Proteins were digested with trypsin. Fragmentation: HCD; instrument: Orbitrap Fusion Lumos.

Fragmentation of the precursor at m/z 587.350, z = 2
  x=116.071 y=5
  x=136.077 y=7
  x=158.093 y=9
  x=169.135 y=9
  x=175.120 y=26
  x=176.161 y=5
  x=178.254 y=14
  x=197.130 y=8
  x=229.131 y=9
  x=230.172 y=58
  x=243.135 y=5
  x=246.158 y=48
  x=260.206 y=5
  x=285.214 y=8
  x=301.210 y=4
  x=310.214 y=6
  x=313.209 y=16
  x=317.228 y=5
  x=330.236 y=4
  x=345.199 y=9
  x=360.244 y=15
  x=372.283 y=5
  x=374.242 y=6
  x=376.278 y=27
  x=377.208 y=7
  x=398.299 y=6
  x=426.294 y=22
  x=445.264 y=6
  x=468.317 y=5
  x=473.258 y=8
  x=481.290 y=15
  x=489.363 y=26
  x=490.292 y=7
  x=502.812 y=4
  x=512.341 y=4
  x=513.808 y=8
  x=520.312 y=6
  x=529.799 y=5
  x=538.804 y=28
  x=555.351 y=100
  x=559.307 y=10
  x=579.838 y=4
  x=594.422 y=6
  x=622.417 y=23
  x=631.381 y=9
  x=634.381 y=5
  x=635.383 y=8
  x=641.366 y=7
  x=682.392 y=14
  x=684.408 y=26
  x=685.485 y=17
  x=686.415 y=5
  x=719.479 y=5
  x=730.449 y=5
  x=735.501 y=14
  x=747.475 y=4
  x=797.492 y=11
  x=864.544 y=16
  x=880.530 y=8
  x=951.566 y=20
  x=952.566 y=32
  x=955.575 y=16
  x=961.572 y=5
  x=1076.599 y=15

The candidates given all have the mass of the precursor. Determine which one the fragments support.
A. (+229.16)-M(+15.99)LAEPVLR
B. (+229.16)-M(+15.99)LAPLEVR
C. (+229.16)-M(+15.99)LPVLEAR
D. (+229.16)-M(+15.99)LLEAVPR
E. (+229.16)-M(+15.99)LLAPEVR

C

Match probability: 99%
Matched peaks: y1+ 175.120 | y2+ 246.158 | y6+ 684.408 | y7+ 797.492 | b1+ 377.208 | b2+ 490.292 | b4+ 686.415 | y1-NH3+ 158.093 | y2-NH3+ 229.131 | b2-CH4SO+ 426.294 | b4-CH4SO+ 622.417 | b5-CH4SO+ 735.501 | b6-CH4SO+ 864.544 | parent-CH4SO++ 555.351 | intact tag 230.172